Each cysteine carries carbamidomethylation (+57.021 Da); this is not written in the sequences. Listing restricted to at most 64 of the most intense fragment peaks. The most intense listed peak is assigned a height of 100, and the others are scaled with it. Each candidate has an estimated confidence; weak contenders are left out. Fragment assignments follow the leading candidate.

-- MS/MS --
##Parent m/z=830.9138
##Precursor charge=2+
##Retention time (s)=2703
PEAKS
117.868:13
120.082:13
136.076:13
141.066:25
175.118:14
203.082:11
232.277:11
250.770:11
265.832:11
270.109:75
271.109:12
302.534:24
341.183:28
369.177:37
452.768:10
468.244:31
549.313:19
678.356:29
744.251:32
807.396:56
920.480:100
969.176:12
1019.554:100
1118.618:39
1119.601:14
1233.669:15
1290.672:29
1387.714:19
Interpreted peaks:
- imm. F, 120.082
- b2-H2O, 141.066
- y1, 175.118
- DPG internal, 270.109
- PGDV internal, 369.177
- PGDVV internal, 468.244
- y4, 549.313
- y5, 678.356
- y6, 807.396
- y7, 920.480
- y8, 1019.554
- y9, 1118.618
- y11, 1290.672
- y12, 1387.714
Call: GTDPGDVVIEELFNR
Posterior probability: 99%
Mods: none | Molecular formula: C72H113N19O26 | Calculated mass: 1659.8104 Da | Mass error: +1.6 ppm | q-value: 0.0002 | Precursor neutral mass: 1659.813 Da | Residues the ladder does not order: G1-D3, G5-D6, L12-N14

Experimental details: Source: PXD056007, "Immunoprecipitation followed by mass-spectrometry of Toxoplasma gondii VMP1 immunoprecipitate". The sample was sourced from Toxoplasma gondii RH. Sample conditions: strain: RH TIR1; material: tachyzoites grown in human foreskin fibroblasts; genotype: parental (RHTIR1); treatment: no auxin (IAA); time: 48 h post-infection; extract: anti-HA immunoprecipitate. enzyme=trypsin. Peptides were fragmented with HCD and the spectra were recorded on Q Exactive HF.